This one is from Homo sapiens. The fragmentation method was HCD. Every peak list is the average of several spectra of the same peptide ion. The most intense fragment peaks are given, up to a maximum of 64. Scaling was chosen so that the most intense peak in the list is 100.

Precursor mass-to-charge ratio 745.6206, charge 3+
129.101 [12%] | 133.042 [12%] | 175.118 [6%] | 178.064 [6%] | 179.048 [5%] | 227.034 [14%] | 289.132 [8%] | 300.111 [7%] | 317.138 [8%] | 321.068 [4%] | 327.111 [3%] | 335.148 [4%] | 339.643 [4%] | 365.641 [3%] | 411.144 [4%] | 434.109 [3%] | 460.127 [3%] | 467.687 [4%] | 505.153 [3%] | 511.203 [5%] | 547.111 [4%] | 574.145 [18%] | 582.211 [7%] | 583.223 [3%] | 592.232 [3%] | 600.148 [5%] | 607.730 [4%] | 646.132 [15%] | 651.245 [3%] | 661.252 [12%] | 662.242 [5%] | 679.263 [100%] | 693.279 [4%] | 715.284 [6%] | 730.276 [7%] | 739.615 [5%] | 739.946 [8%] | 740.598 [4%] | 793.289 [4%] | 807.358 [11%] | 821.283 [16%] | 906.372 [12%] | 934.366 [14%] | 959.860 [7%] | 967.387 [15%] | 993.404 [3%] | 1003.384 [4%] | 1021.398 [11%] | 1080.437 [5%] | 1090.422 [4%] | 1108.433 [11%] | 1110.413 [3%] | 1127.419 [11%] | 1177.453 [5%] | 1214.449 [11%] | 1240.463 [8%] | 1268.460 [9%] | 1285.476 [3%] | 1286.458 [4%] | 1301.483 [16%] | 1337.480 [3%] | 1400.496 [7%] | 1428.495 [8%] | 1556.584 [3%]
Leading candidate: C[Carbamidomethyl]RPSC[Carbamidomethyl]C[Carbamidomethyl]ISSC[Carbamidomethyl]C[Carbamidomethyl]KPSC[Carbamidomethyl]C[Carbamidomethyl]R (99%)
PTMs: carbamidomethylation on C1, carbamidomethylation on C5, carbamidomethylation on C6, carbamidomethylation on C10, carbamidomethylation on C11, carbamidomethylation on C15 and carbamidomethylation on C16 | Elemental formula: C81H139N31O29S7 | Monoisotopic mass: 2233.8400 Da | Share of listed intensity explained: 75% | Organism: Homo sapiens | Stretches of unproven order: C1-R2, P3-C5, S14-C15
Peaks accounted for: 133.042 a1+, 175.118 y1+, 289.132 internal C[Carbamidomethyl]K, 300.111 b2-NH3+, 317.138 b2+, 321.068 internal C[Carbamidomethyl]C[Carbamidomethyl], 335.148 y2+, 411.144 b6++, 467.687 b7++, 505.153 internal PSC[Carbamidomethyl]C[Carbamidomethyl], 511.203 b8++, 582.211 y4+, 583.223 y4+ isotope, 607.730 y9++, 651.245 y10++, 661.252 b5+, 662.242 y5-NH3+, 679.263 y5+, 739.615 precursor-H2O+++, 739.946 precursor-NH3+++, 793.289 a6+, 807.358 y6+, 821.283 b6+, 906.372 a7+, 934.366 b7+, 959.860 y15++, 967.387 y7+, 993.404 a8+, 1003.384 b8-H2O+, 1021.398 b8+, 1080.437 a9+, 1090.422 b9-H2O+, 1108.433 b9+, 1127.419 y8+, 1214.449 y9+, 1240.463 a10+, 1268.460 b10+, 1301.483 y10+, 1400.496 a11+, 1428.495 b11+, 1556.584 b12+